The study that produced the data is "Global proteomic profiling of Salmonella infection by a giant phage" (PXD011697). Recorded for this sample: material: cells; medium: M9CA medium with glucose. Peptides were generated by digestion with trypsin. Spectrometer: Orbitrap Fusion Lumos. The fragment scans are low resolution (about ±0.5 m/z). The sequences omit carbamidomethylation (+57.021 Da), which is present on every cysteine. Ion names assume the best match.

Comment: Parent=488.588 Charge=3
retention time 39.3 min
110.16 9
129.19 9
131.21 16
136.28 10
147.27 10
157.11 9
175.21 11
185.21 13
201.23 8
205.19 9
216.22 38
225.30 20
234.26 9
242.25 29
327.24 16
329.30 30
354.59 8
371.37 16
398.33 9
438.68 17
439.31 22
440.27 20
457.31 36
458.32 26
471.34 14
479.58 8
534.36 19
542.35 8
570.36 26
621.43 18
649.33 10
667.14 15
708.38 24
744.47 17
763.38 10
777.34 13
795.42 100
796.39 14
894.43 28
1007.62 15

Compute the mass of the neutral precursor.
The neutral mass is 1462.742 Da, from (m/z − 1.00728) × 3.

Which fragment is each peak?
y1 +K = 147.27 | y2 +S = 234.26 | y3 +H = 371.37 | y4 +S = 458.32 | y5 +Y = 621.43 | y6 +S = 708.38 | y7 +S = 795.42 | y7^2 = 398.33 | y8 +V = 894.43 | y9 +L = 1007.62 | b2 +IQ = 242.25 | b3 +S = 329.30 | b4 +Q = 457.31 | b5 +L = 570.36 | y1-H2O = 129.19 | y2-H2O = 216.22 | Imm-H = 110.16 | Imm-Y = 136.28 | y7 13C = 796.39

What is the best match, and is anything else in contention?
IQSQLVSSYSHSK, 99%

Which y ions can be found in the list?
y1, y2, y3, y4, y5, y6, y7, y8 and y9.